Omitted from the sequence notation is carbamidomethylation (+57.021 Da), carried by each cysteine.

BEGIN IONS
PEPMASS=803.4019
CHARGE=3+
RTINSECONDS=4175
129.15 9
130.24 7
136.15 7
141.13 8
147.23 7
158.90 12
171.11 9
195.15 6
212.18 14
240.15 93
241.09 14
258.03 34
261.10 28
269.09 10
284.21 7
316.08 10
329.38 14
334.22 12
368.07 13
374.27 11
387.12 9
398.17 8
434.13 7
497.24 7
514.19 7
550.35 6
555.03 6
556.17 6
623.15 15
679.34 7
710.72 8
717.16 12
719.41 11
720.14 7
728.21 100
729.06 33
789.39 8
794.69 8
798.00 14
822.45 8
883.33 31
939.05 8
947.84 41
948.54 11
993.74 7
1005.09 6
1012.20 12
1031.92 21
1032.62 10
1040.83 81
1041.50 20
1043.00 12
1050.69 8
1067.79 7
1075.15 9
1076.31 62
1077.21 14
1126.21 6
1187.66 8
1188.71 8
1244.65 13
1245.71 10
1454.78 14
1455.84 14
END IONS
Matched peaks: y1 = 147.23 | y2 = 261.10 | y3 = 374.27 | y9 = 1050.69 | y10 = 1187.66 | y11 = 1244.65 | y11^2 = 623.15 | y12^2 = 679.34 | y13 = 1454.78 | y13^2 = 728.21 | y15^2 = 883.33 | y16^2 = 947.84 | y17^2 = 1012.20 | y18^2 = 1040.83 | y19^2 = 1076.31 | b2 = 158.90 | b3 = 258.03 | b15^2 = 794.69 | y1-H2O = 129.15 | y9-H2O = 1032.62 | b2-H2O = 141.13 | b3-H2O = 240.15 | b5-H2O = 368.07 | b6-H2O = 497.24 | b8-H2O = 789.39 | immonium Y = 136.15 | y11+i = 1245.71 | y13+i = 1455.84
Putative IDs:
1) GTVAGEEYFPLGHTQFNSVINK	0.99
Modified residues: none
Chemical formula: C109H162N28O34
Bonds covered: 15 of 21
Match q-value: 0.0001
Precursor neutral mass: 2407.184 Da
Order taken from the database: G1-T2, Y8-F9, T14-Q15, F16-V19

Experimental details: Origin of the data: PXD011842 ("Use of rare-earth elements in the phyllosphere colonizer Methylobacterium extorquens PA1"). Taxon: Methylorubrum extorquens PA1. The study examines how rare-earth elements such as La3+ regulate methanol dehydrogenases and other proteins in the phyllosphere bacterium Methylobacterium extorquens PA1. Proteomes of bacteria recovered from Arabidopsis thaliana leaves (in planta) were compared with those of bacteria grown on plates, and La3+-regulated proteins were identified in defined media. Recorded for this sample: strain: PA1; material: bacterial cells; setting: in planta (Arabidopsis thaliana phyllosphere). The protease used was trypsin. Peptides were fragmented with HCD and the spectra were recorded on Orbitrap Fusion. Fragment m/z values are accurate only to about 0.5.